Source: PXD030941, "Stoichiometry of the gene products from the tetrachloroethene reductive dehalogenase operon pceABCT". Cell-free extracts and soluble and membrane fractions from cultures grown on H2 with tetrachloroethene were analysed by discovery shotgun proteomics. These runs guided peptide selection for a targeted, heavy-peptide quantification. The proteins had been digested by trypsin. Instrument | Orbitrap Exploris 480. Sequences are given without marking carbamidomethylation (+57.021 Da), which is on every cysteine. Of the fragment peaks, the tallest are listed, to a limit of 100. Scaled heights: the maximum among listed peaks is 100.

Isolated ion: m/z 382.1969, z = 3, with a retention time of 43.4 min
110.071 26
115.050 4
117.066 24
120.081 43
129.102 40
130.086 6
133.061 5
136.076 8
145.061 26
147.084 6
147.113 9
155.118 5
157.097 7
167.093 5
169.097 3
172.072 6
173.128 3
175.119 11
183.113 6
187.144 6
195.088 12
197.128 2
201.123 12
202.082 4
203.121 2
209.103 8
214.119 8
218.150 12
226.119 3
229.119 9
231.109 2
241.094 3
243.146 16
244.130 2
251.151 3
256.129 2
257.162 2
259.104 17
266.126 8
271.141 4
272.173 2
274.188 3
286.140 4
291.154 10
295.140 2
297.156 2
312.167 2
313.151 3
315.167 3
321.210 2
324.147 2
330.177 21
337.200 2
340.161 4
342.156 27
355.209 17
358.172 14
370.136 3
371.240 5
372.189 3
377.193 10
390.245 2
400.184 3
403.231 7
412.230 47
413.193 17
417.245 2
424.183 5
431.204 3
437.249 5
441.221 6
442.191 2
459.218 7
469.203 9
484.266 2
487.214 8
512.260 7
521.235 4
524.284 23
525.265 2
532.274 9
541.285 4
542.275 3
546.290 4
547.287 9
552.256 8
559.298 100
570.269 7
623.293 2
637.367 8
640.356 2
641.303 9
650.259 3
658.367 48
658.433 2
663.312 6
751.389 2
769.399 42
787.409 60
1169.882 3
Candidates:
1) SGGGVEVFGHAK (prob. 99%)
Modifications: none | Molecular formula: C50H77N15O16 | Calculated mass: 1143.5673 Da | Explained intensity: 72% | Bonds covered: 10 of 11 | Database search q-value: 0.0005 | Order not shown by the fragments: S1-G2
Annotated peaks:
* 110.07 = imm(H)
* 115.05 = GG internal
* 117.07 = a2
* 120.08 = imm(F)
* 129.10 = y1-18
* 130.09 = y1-17
* 145.06 = b2
* 147.11 = y1
* 157.10 = GV internal
* 167.09 = GH-28 internal
* 172.07 = GGG internal
* 195.09 = GH internal
* 201.12 = y2-17
* 202.08 = b3
* 209.10 = HA internal
* 214.12 = GGV internal
* 218.15 = y2
* 229.12 = VE internal
* 231.11 = a4
* 241.09 = b4-18
* 259.10 = b4
* 266.13 = GHA internal
* 271.14 = GGGV internal
* 286.14 = GVE internal
* 330.18 = a5
* 337.20 = y3-18
* 340.16 = b5-18
* 342.16 = FGH internal
* 355.21 = y3
* 358.17 = b5
* 412.23 = y4
* 413.19 = FGHA internal
* 441.22 = VFGH internal
* 459.22 = a6
* 469.20 = b6-18
* 487.21 = b6
* 542.28 = y5-17
* 559.30 = y5
* 658.37 = y6
* 769.40 = y7-18
* 787.41 = y7